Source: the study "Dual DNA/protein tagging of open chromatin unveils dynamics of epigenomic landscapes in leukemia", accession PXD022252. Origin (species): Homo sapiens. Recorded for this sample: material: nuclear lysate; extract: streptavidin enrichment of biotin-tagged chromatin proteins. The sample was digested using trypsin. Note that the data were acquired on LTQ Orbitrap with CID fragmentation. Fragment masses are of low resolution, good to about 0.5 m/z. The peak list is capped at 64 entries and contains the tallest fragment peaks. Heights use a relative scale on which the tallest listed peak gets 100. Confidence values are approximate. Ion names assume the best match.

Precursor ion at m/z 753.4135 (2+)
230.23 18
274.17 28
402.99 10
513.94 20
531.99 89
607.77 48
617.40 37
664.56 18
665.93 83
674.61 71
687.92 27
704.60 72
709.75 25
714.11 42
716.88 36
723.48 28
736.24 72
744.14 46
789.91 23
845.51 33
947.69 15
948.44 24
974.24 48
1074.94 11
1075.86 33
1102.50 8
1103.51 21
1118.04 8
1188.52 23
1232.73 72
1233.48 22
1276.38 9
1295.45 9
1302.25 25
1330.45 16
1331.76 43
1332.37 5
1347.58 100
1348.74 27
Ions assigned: 274.17 y2 +VR, 402.99 y3 +E, 531.99 y4 +E, 845.51 b3 +(tmt)-EK(tmt)E, 1103.51 b5 +EE, 1232.73 b6 +E, 1331.76 b7 +V, 744.14 precursor-H2O++
Best hit: (tmt)-EK(tmt)EEEEVR
Certainty: good, 95%
Chemical formula: C58[13C]8H110N14[15N]2O23; Intensity explained: 25%; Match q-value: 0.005; Protein match: DnaJ homolog subfamily C member 2 (DNAJC2, Q99543); Species: Homo sapiens; Order not fixed by the main ion series: E1-E3